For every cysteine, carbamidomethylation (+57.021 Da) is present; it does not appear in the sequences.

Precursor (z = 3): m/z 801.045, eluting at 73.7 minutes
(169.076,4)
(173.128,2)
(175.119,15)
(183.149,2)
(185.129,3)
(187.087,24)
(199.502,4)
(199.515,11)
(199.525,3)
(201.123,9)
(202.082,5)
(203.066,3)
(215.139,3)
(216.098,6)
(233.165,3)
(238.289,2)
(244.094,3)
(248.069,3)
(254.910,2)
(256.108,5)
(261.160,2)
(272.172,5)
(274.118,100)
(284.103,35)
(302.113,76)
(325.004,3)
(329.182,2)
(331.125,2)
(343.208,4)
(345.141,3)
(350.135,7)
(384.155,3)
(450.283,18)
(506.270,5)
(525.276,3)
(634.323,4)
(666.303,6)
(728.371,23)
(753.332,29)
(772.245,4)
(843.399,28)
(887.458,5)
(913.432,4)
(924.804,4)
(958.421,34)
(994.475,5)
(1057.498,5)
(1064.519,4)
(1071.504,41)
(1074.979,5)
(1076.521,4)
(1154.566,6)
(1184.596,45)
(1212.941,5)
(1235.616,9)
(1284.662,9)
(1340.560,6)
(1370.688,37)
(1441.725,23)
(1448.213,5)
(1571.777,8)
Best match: DWLSNTNEASVLLDDYDRFK - 0.90
Modified residues: none; Molecular formula: C106H157N27O37; Monoisotopic mass: 2400.1234 Da; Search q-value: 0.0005; Source protein: Eukaryotic translation initiation factor 2c,putative (A0A5K4EIZ2); Location: 893-912; Organism: Schistosoma mansoni; Stretches of unproven order: D1-W2, L3-E8, S10-V11, Y16-D17, R18-K20
Peaks accounted for:
ion	m/z
LS-28 internal	173.128
LS internal	201.123
SN internal	202.082
NT internal	216.098
NE internal	244.094
a2	274.118
b2-18	284.103
b2	302.113
TNE internal	345.141
y3	450.283
y5	728.371
y6	843.399
y7	958.421
y8	1071.504
y9	1184.596
y11	1370.688
y12	1441.725
Likely interfering peptide: SDFLYALEHDVKPAFGASEEELSCYAPR, charge 4, m/z 801.12; its peaks: y1 175.119, b2 203.066, y2 272.172, y3 343.208, b3 350.135, y4 506.270, y5 666.303, y6 753.332

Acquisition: The sample comes from Schistosoma mansoni. Recorded for this sample: material: esophageal fragment; time: adult, 45 days after mouse infection. Peptides were generated by digestion with trypsin.